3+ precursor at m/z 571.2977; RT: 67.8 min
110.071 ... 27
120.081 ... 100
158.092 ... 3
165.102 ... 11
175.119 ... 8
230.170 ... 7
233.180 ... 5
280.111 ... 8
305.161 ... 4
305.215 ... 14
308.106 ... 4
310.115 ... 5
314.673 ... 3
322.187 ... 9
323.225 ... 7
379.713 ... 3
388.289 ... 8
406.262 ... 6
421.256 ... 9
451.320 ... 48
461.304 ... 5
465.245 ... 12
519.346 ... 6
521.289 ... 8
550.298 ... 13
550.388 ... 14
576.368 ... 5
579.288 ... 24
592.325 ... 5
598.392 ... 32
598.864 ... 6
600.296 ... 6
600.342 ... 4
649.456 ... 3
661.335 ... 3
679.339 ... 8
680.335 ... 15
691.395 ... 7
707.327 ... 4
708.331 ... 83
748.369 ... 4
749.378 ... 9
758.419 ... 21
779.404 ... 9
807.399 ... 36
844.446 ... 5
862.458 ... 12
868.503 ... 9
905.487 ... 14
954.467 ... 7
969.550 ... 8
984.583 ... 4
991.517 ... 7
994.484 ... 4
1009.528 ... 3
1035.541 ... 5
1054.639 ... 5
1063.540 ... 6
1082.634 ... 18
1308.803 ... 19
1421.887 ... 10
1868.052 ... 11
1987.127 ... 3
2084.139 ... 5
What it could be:
  [+304.2071]-C[+57.0215]NEVFC[+57.0215]FK[+304.2071] 0.99
Mods: a TMTpro tag on the N-terminus, carbamidomethylation on C1, carbamidomethylation on C6 and a TMTpro tag on K8
Precursor mass error: -0.4 ppm
Cleavages seen: 7 of 7
Protein: E3 ubiquitin-protein ligase ARIH2 (Arih2, A0A8I6A0Y1)
Residues: 255-262
Taxon: Rattus norvegicus
Peak assignments: 120.081 imm. F; 280.111 FC[+57.0215]-CO internal; 305.215 tag ion; 308.106 FC[+57.0215] internal; 379.713 y3^2+; 451.320 y1; 465.245 b1; 579.288 b2; 598.392 y2; 680.335 a3; 708.331 b3; 758.419 y3; 779.404 a4; 807.399 b4; 905.487 y4; 954.467 b5

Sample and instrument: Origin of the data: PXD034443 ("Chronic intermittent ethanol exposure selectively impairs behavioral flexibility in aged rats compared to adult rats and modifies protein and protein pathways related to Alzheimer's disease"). Taxonomy: Rattus norvegicus. Sample details: material: hippocampus; time: aged (70 weeks old at start); tmt mix: ethanol gavage and water gavage rats; fraction: 8. Proteins were subjected to digestion with trypsin. The spectra were recorded on Q Exactive HF.